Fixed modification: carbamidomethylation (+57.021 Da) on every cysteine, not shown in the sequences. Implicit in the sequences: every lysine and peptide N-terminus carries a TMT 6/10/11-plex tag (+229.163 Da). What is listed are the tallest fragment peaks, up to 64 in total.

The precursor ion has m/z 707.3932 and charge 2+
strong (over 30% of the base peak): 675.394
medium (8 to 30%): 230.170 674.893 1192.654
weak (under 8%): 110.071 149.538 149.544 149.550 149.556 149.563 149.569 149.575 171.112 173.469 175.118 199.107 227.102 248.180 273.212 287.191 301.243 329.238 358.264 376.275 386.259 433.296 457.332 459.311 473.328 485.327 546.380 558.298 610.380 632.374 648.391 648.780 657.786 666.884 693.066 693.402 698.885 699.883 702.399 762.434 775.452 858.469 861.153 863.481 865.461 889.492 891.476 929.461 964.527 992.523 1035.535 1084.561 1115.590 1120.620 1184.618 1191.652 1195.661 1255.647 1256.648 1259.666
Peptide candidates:
  GVVYNEM[+15.9949]K	0.90
Molecular formula: C57[13C]8H106N12[15N]2O18S
Calculated mass: 1412.7739 Da
Cleavages seen: 7 of 7
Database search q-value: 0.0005
From protein: Presequence protease, mitochondrial (CTHT_0066280, G0SGG8)
Taxon: Chaetomium thermophilum
Observed mass: 1412.772 Da
Stretches of unproven order: none
What each peak is: parent-CH4SO(2+) (675.39), whole tag (230.17), b3 (485.33), y5-CH4SO (865.46), b2 (386.26), b6 (891.48), y1 (376.28), a2 (358.26), y6-CH4SO (964.53), y2-CH4SO (459.31), y4-CH4SO (702.40), a6 (863.48), b4 (648.39), b1 (287.19), y5 (929.46), b5 (762.43), a3 (457.33), parent-NH3(2+) (698.89)

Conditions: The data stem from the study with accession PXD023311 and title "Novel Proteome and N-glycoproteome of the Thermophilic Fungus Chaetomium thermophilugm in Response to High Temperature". The sample was sourced from Thermochaetoides thermophila. Conditions of this sample: strain: CGMCC 3.17990; material: mycelium; medium: CCM medium; time: 3 days growth; temperature: 30, 50 and 55 °C mixed in one TMT set; fraction: 2. The protease used was trypsin. Spectra from Q Exactive Plus, fragmentation method HCD.